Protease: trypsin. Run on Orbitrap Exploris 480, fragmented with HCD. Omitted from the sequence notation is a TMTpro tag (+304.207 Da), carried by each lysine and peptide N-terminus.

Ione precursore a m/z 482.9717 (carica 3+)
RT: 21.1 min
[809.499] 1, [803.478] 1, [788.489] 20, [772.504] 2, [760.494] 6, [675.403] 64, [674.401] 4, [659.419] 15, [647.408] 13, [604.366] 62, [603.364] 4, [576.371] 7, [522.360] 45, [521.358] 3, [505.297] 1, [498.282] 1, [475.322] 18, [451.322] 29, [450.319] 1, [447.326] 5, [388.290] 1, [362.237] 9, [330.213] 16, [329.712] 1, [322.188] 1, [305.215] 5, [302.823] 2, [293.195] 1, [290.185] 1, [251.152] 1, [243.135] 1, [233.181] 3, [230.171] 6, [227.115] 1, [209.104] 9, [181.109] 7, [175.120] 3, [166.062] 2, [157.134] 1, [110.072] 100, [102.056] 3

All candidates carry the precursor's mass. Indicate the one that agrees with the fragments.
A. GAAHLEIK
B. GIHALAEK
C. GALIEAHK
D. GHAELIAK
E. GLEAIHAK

Answer: E
b and y ions with a match: 2 for A, 3 for B, 5 for C, 3 for D and 10 for E.

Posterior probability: 99%
Peak labels: {"451.322": "y1", "522.360": "y2", "659.419": "y3", "330.213": "y3++", "772.504": "y4", "362.237": "b1", "475.322": "b2", "604.366": "b3", "675.403": "b4", "788.489": "b5", "447.326": "a2", "576.371": "a3", "647.408": "a4", "760.494": "a5", "181.109": "int(HA-CO)", "209.104": "int(HA)", "243.135": "int(LE)", "251.152": "int(IH)", "322.188": "int(AIH)", "102.056": "immonium E", "110.072": "immonium H", "305.215": "intact tag"}